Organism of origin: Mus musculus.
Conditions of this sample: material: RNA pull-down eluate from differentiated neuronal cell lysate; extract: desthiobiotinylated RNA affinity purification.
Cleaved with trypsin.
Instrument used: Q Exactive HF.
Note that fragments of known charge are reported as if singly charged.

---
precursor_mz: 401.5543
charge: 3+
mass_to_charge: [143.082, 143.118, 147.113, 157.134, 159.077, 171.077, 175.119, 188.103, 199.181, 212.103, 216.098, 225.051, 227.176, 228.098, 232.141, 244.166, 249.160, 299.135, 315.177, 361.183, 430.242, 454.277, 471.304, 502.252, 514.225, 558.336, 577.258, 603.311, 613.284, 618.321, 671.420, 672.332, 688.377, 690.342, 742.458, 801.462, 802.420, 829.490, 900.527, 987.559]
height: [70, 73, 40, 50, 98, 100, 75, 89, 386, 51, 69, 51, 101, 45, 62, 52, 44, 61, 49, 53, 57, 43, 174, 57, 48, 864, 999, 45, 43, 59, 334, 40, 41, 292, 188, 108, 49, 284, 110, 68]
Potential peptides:
1. NTSASALSARPK 99%
Chemical formula: C49H87N17O18; Precursor error: -0.4 ppm; Matched intensity: 45%; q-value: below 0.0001; Species: Mus musculus; Measured neutral mass: 1201.641 Da
Fragment matches: {"147.113": "y1", "159.077": "int(SA)", "188.103": "a2", "216.098": "b2", "244.166": "y2", "315.177": "int(SAR)", "454.277": "y4-NH3", "471.304": "y4", "514.225": "b6-H2O", "558.336": "y5", "671.420": "y6", "742.458": "y7", "829.490": "y8", "900.527": "y9", "987.559": "y10"}